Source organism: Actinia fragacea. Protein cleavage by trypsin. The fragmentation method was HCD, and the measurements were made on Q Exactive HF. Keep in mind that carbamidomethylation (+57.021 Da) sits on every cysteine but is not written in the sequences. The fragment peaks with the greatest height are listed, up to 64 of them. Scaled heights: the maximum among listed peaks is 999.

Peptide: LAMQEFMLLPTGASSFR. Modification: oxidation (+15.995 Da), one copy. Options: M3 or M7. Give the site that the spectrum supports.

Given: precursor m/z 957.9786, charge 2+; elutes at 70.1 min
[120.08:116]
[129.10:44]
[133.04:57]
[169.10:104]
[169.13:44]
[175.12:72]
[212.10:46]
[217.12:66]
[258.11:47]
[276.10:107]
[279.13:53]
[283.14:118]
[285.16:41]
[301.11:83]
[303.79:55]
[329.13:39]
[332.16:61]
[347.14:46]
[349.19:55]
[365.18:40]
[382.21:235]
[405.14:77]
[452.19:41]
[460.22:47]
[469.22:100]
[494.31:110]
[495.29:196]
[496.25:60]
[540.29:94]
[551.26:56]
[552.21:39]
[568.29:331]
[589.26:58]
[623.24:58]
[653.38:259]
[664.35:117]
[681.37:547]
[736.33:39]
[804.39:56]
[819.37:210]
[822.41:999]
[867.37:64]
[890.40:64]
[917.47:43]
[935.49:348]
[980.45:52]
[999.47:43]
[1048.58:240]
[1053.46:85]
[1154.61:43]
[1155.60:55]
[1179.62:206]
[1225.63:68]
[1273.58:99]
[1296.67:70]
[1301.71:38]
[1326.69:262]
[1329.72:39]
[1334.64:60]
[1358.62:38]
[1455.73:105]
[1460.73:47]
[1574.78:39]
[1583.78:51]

Site: M3. Peptide: LAM(ox)QEFMLLPTGASSFR. The evidence from y11 at 1179.62, y12 at 1326.69 and y13 at 1455.73 fits M3 and not M7.

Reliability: very strong
Matched peaks:
120.08,Imm-F
175.12,y1
258.11,int QE
276.10,int M(ox)Q
332.16,b3
347.14,int AM(ox)Q
405.14,int M(ox)QE
460.22,b4
496.25,y4
552.21,int M(ox)QEF
589.26,b5
736.33,b6
804.39,y8-H2O
822.41,y8
867.37,b7
935.49,y9
980.45,b8
1048.58,y10
1179.62,y11
1326.69,y12
1455.73,y13
1583.78,y14